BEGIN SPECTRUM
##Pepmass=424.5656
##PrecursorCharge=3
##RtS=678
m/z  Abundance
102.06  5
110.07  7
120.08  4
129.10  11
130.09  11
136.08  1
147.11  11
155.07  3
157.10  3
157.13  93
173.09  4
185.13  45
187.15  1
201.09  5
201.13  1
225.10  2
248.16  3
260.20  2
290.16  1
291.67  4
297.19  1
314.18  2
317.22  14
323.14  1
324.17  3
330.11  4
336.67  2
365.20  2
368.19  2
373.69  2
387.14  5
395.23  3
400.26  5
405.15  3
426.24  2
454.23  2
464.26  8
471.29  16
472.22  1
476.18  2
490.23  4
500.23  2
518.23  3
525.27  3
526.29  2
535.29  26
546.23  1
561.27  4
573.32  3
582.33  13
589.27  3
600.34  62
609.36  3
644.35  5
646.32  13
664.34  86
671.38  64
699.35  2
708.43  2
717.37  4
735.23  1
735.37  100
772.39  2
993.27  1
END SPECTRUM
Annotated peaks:
110.07 → Imm-H
120.08 → Imm-F
129.10 → y1-H2O
130.09 → y1-NH3
147.11 → y1
248.16 → y2
373.69 → b7-H2O 2+
395.23 → y3
526.29 → y9-H2O 2+
535.29 → y9 2+
609.36 → y5
708.43 → y6
Top candidate: TTHSHVTIFTK [0.90]
Mods: none; Molecular formula: C57H90N16O17; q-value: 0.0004; Measured neutral mass: 1270.675 Da; Order taken from the database: H3-H5, T7-I8

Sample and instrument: Biological source: Saccharomyces cerevisiae. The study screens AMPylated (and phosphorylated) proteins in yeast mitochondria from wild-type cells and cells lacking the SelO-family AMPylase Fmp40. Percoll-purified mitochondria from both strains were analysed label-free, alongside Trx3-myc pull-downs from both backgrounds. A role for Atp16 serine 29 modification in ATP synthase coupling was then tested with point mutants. Conditions of this sample: material: mitochondria; genotype: fmp40 deletion; method: Orbitrap Exploris 480, DDA positive mode. The proteins were cleaved with trypsin. The fragmentation method was HCD.